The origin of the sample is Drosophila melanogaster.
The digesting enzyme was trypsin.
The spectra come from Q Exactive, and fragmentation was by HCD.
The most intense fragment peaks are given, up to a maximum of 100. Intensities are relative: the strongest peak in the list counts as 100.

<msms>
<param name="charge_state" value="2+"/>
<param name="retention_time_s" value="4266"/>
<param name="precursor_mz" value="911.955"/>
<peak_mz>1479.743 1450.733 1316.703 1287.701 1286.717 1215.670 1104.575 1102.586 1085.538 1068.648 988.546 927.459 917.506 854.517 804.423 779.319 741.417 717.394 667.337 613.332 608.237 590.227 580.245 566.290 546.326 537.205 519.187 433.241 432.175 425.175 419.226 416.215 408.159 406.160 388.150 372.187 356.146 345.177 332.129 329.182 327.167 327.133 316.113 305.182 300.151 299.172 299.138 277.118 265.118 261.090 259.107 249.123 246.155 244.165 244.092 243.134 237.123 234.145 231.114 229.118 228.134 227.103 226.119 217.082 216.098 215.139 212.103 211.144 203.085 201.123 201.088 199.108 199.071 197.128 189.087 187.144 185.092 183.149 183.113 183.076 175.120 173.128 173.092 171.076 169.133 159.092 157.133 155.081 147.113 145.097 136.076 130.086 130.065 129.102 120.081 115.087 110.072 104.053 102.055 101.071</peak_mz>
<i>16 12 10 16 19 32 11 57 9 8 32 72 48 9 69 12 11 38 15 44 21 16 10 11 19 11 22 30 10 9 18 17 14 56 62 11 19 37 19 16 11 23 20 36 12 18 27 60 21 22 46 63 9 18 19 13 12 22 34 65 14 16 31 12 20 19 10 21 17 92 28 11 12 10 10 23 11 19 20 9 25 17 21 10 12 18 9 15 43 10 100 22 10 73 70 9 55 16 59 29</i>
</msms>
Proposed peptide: EFEMAINALSGNLQASK
Chance of being right: 0.99
Also possible: none in contention
Modifications: none
Chemical formula: C78H127N21O27S
Bonds covered: 14 of 16
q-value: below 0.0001
Stretches of unproven order: E1-F2, G11-N12
Assigned peaks: {"101.071": "immonium Q", "102.055": "a1", "104.053": "immonium M", "120.081": "immonium F", "129.102": "y1-H2O", "130.086": "y1-NH3", "147.113": "y1", "234.145": "y2", "249.123": "a2", "259.107": "b2-H2O", "277.118": "b2", "299.172": "int(AIN)", "305.182": "y3", "329.182": "int(ALSG)", "332.129": "int(EMA)", "372.187": "int(LSGN)", "388.150": "b3-H2O", "406.160": "b3", "408.159": "int(FEM)", "416.215": "y4-NH3", "433.241": "y4", "519.187": "b4-H2O", "537.205": "b4", "546.326": "y5", "580.245": "a5", "590.227": "b5-H2O", "608.237": "b5", "717.394": "y7", "804.423": "y8", "917.506": "y9", "988.546": "y10", "1102.586": "y11", "1215.670": "y12", "1286.717": "y13"}